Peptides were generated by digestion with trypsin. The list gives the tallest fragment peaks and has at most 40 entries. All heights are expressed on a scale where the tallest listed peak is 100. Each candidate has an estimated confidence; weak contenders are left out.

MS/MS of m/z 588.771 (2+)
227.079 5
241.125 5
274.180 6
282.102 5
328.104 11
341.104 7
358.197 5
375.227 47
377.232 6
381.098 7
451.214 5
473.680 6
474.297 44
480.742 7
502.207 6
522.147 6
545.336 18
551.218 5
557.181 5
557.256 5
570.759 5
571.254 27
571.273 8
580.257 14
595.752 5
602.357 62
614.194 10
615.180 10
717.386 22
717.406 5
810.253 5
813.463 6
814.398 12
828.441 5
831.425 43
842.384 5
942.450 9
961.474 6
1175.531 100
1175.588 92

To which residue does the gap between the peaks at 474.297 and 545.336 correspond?
The residue mass of alanine (A) is 71.037, which matches the gap of 71.039.

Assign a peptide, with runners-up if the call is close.
1. ESENDGAVTVR | almost certain

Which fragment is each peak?
375.23 (y3 +TVR); 474.30 (y4 +V); 545.34 (y5 +A); 602.36 (y6 +G); 717.39 (y7 +D); 831.43 (y8 +N); 480.74 (y9^2 +E); 814.40 (y8-NH3); 942.45 (y9-H2O); 557.18 (b5-H2O); 614.19 (b6-H2O); 615.18 (b6-NH3); 580.26 (precursor-NH3^2)

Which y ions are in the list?
y3, y4, y5, y6, y7, y8 and y9.

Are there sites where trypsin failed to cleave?
No missed cleavages.

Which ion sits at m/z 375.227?
The peak at m/z 375.227 is the ion y3, which here means the last 3 residues (TVR), charge 1+.